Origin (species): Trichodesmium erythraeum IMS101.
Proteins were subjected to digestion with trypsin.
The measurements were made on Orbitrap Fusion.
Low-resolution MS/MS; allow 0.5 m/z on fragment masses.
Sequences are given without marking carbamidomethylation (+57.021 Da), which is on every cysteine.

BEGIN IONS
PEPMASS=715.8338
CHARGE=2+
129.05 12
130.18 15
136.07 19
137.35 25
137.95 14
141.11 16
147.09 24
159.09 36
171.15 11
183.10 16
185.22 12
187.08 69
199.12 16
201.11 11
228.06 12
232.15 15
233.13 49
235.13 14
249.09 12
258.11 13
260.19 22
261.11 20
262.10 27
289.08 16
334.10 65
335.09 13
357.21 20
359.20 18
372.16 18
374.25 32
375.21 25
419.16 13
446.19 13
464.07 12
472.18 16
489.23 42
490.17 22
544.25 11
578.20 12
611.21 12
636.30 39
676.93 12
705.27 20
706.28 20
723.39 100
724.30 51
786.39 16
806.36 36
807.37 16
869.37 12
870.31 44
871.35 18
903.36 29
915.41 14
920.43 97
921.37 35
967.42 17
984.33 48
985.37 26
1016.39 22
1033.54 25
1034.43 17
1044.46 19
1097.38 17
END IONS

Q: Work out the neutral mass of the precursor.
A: The expression (m/z − 1.00728) × 2 evaluates to 1429.653 Da.

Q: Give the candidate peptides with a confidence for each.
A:
#1 GEFLNM[Oxidation]SFDNLK	very strong

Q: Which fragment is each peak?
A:
- 129.05: y1-18
- 147.09: y1
- 159.09: a2
- 187.08: b2
- 260.19: y2
- 334.10: b3
- 357.21: y3-17
- 374.25: y3
- 419.16: a4
- 472.18: y4-17
- 489.23: y4
- 544.25: b5-17
- 636.30: y5
- 706.28: y6-17
- 723.39: y6
- 724.30: y6 M+1
- 870.31: y7
- 871.35: y7 M+1
- 967.42: y8-17
- 984.33: y8
- 985.37: y8 M+1
- 1097.38: y9

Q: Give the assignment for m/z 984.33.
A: The ion y8 gives the peak at m/z 984.33; it corresponds to the last 8 residues (NMSFDNLK), charge 1+.

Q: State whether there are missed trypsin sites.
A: It has none.